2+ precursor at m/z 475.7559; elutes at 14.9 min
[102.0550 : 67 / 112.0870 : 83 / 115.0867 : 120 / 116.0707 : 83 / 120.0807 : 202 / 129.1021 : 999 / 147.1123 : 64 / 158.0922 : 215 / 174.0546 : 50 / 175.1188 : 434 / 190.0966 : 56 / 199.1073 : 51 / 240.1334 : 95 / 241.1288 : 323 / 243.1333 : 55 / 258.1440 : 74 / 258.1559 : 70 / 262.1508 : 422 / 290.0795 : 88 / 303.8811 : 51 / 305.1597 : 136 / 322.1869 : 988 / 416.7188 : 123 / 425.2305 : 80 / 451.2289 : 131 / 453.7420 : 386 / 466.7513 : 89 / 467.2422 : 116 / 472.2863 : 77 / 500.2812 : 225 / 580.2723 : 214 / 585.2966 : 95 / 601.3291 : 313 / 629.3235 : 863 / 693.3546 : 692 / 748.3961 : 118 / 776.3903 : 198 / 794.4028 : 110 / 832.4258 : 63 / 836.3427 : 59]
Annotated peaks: 102.0550 [imm. E], 112.0870 [imm. R-NH3], 120.0807 [imm. F], 158.0922 [y1-NH3], 175.1188 [y1], 241.1288 [b2-NH3], 243.1333 [int. LE], 258.1559 [b2], 305.1597 [y2-NH3], 322.1869 [y2], 416.7188 [y6-NH3 2+], 425.2305 [y6 2+], 451.2289 [y3], 466.7513 [p-H2O 2+], 467.2422 [p-NH3 2+], 472.2863 [a4], 500.2812 [b4], 580.2723 [y4], 601.3291 [a5], 629.3235 [b5], 693.3546 [y5], 748.3961 [a6], 776.3903 [b6], 832.4258 [y6-NH3]
Peptide: TRLEEFR
Confidence: near certain, 99%
Formula: C41H67N13O13; Theoretical neutral mass: 949.4981 Da; Explained intensity: 68%; Bond coverage: 6 of 6; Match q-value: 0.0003; Organism: Homo sapiens

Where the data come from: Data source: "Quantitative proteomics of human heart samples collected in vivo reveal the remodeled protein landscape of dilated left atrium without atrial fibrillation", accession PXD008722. Taxonomy: Homo sapiens. Recorded for this sample: material: right atrium biopsy; clinical group: mitral valve regurgitation; fraction: 9. The protease used was trypsin. Instrument = Q Exactive; fragmentation = HCD.